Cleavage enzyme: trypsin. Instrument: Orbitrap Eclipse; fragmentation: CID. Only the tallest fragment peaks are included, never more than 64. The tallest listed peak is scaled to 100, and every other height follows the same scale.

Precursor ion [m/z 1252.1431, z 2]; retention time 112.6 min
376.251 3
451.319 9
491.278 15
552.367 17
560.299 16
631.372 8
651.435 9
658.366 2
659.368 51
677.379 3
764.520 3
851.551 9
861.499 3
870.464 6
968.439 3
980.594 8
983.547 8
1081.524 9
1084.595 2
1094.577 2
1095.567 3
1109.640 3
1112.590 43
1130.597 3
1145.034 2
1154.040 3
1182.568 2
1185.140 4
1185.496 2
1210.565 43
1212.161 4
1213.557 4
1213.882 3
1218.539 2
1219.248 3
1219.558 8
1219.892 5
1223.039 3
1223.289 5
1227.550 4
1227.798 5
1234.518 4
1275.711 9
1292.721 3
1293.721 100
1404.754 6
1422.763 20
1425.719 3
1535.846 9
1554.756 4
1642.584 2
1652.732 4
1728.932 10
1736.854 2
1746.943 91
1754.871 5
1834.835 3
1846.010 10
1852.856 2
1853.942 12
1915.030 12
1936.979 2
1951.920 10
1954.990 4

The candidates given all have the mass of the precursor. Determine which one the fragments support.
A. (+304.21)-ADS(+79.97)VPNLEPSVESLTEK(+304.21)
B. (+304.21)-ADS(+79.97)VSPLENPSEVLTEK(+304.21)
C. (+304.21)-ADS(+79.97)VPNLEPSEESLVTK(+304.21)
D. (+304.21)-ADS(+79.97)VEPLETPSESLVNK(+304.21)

Candidate C, (+304.21)-ADS(+79.97)VPNLEPSEESLVTK(+304.21).

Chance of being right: 99%
Labelled peaks:
376.25: b1
451.32: y1
491.28: b2
552.37: y2
560.30: b3-H3PO4
651.44: y3
659.37: b4-H3PO4
764.52: y4
851.55: y5
870.46: b6-H3PO4
968.44: b6
980.59: y6
983.55: b7-H3PO4
1081.52: b7
1109.64: y7
1112.59: b8-H3PO4
1182.57: a8
1210.57: b8
1275.71: y9-H2O
1293.72: y9
1404.75: y10-H2O
1422.76: y10
1425.72: b11-H3PO4
1535.85: y11
1554.76: b12-H3PO4
1652.73: b12
1728.93: y13-H2O
1746.94: y13
1754.87: b14-H3PO4
1834.84: b14-H2O
1846.01: y14
1852.86: b14
1853.94: b15-H3PO4
1915.03: y15-H3PO4
1951.92: b15
1954.99: b16-H3PO4